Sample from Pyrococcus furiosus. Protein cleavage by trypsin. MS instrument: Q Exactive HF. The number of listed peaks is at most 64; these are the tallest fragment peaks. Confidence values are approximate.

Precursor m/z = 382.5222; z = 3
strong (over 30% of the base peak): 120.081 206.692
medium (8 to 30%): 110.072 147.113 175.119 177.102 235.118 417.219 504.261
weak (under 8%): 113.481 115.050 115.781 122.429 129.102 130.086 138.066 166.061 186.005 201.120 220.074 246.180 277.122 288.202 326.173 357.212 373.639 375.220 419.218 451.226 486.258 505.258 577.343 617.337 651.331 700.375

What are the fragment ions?
y1 (175.119) | y4 (417.219) | y5 (504.261) | y6 (617.337) | y8 2+ (451.226) | y7-CH4SO (700.375) | y8-CH4SO 2+ (419.218) | internal GG (115.050) | internal PH (235.118) | imm. H (110.072) | imm. F (120.081)

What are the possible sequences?
FPHM(ox)LSGGQR
Estimated probability: 98%

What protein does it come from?
ABC transporter ATP-binding protein (PFDSM3638_00915, A0A5C0XT49), residues 160 to 169.

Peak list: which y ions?
y1, y4, y5, y6 and y8.

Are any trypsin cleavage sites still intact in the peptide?
Missed sites: 0.

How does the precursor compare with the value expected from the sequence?
By calculation the m/z is 382.5222, which means an error of 0.0 ppm.